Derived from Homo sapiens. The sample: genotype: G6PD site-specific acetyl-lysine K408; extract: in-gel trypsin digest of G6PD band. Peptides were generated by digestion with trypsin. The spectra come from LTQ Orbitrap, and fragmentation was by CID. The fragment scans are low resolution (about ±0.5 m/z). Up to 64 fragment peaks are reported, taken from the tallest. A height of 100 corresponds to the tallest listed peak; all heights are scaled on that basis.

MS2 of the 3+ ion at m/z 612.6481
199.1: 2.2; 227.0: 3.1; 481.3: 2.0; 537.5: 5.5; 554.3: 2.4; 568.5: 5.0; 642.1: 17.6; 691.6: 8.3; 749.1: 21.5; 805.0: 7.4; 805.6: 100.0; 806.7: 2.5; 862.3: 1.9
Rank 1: LILDVFC[Propionamide]GSQMHFVR (good)
Mods: propionamide on C7
Molecular formula: C83H130N22O21S2
Calculated mass: 1834.9222 Da
Intensity explained: 89%
Cleavages seen: 5 of 14
Protein match: Glucose-6-phosphate 1-dehydrogenase (G6PD, P11413)
Organism: Homo sapiens
Precursor neutral mass: 1834.922 Da
Residues whose order the peaks leave open: C7-R15
Peak labels:
199.1 a2
227.0 b2
554.3 b5
568.5 y9^2
642.1 y10^2
691.6 y11^2
749.1 y12^2
805.6 y13^2